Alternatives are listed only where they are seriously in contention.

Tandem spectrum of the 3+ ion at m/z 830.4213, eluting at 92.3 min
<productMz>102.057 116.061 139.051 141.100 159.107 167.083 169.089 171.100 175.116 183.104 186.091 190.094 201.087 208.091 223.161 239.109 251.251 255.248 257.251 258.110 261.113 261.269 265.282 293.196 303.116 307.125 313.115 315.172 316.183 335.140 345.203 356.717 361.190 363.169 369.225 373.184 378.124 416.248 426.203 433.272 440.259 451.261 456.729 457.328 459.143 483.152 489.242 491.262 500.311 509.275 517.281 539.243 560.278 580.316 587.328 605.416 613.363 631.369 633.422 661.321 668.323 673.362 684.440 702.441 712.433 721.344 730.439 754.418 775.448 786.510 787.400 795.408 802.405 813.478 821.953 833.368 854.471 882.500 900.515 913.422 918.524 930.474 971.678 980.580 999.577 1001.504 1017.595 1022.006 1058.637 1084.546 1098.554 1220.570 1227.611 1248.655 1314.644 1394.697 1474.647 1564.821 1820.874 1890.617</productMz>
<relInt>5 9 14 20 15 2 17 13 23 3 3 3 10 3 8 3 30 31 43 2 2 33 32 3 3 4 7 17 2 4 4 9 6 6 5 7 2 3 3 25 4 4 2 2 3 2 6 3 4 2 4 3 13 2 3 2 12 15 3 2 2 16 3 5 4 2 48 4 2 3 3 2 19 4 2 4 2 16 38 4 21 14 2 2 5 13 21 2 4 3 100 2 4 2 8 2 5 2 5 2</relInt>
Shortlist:
#1 [TMTpro]-QLQEETPSDGVM[Oxidation]TEALPPAR (confidence 90%)
Molecular formula: C99[13C]7H174N26[15N]2O38S
Calculated mass: 2488.2440 Da
Explained intensity: 8%
Cleavages seen: 5 of 19
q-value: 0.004
Neutral mass: 2488.242 Da
What each peak is: y1 175.116, b1 433.272, y4 440.259, y8 854.471, y9 1001.504, b9-H2O 1314.644
Another precursor seems to contribute: [TMTpro]-QPTVTSVC[Carbamidomethyl]SEPAQELAEGQR, charge 3, m/z 831.09; its peaks: y4 489.242, y5 560.278, b3 631.369, y6 673.362, b4 730.439, y7 802.405, b6 918.524, y10 1098.554, y13 1474.647

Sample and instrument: The sample was sourced from Cricetulus griseus. Recorded for this sample: run type: fraction series; strain: CHO-K1 GS; material: cells; extract: tryptic peptides, high pH reversed-phase fraction; fraction: fraction 1. Proteolytic enzyme: trypsin. Tandem mass spectra were obtained on timsTOF Pro.